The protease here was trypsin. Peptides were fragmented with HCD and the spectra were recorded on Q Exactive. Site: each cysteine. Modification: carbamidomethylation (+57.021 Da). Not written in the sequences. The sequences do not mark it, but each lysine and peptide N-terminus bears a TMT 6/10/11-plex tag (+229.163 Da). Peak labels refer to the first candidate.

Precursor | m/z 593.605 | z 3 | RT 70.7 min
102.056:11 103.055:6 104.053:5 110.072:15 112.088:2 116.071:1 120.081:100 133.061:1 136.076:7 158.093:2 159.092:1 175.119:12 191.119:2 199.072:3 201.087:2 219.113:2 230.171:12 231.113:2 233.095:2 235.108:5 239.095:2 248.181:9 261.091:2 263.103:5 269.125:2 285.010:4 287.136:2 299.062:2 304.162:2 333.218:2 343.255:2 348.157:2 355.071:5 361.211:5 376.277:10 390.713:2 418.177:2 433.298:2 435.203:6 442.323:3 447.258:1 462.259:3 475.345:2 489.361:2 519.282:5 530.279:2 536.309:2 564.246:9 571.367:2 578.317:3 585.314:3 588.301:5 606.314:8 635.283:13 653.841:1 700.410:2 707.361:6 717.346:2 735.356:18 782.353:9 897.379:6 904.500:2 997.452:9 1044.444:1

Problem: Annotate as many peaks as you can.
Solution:
| m/z | ion |
|---|---|
| 175.12 | y1 |
| 304.16 | y2 |
| 435.20 | y3 |
| 564.25 | y4 |
| 635.28 | y5 |
| 782.35 | y6 |
| 897.38 | y7 |
| 1044.44 | y8 |
| 361.21 | b1 |
| 462.26 | b2 |
| 519.28 | b3 |
| 606.31 | b4 |
| 735.36 | b5 |
| 997.45 | b7 |
| 158.09 | y1-NH3 |
| 287.14 | y2-NH3 |
| 418.18 | y3-NH3 |
| 588.30 | b4-H2O |
| 717.35 | b5-H2O |
| 333.22 | a1 |
| 578.32 | a4 |
| 707.36 | a5 |
| 191.12 | internal FA-CO |
| 201.09 | internal AE |
| 219.11 | internal FA |
| 233.10 | internal EM-CO |
| 235.11 | internal FD-CO |
| 261.09 | internal EM |
| 263.10 | internal FD |
| 348.16 | internal FAE |
| 102.06 | Imm-E |
| 104.05 | Imm-M |
| 112.09 | Imm-R-NH3 |
| 120.08 | Imm-F |
| 230.17 | whole tag |

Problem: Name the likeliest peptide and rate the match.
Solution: MTGSEFDFAEMER
Match confidence: very high, 99%

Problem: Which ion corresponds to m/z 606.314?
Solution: At m/z 606.314: b4, corresponding to the first 4 residues (MTGS), charge 1+.

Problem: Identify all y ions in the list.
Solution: y1, y2, y3, y4, y5, y6, y7 and y8.